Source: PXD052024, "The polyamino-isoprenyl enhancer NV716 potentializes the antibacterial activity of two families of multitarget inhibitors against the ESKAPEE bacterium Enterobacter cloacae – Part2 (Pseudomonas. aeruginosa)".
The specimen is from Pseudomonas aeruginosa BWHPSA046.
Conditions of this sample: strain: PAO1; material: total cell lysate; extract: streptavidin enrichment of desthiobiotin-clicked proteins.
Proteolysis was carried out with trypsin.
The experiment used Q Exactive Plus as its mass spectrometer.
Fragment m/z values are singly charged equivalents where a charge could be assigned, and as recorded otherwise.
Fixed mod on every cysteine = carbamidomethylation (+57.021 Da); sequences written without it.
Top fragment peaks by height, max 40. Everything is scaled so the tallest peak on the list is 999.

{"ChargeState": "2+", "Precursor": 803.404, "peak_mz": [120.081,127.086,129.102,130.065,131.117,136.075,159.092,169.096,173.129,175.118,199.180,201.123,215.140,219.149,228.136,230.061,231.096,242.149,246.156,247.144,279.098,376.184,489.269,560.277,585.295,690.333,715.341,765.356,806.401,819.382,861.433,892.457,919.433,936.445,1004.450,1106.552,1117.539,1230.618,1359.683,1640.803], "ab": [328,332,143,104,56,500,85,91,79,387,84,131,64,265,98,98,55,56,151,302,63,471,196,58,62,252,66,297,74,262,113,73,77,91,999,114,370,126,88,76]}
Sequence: FVELLGQEGSGQWR (confidence 99%)
Elemental formula: C72H108N20O22 | Explained intensity: 56% | Cleavages seen: 8 of 13 | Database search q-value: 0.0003 | Neutral mass: 1604.793 Da
Interpreted peaks: {"120.081": "immonium F", "159.092": "immonium W", "175.118": "y1", "219.149": "a2", "247.144": "b2", "376.184": "b3", "489.269": "b4", "690.333": "y6", "819.382": "y7", "1004.450": "y9", "1117.539": "b11", "1230.618": "y11", "1359.683": "y12"}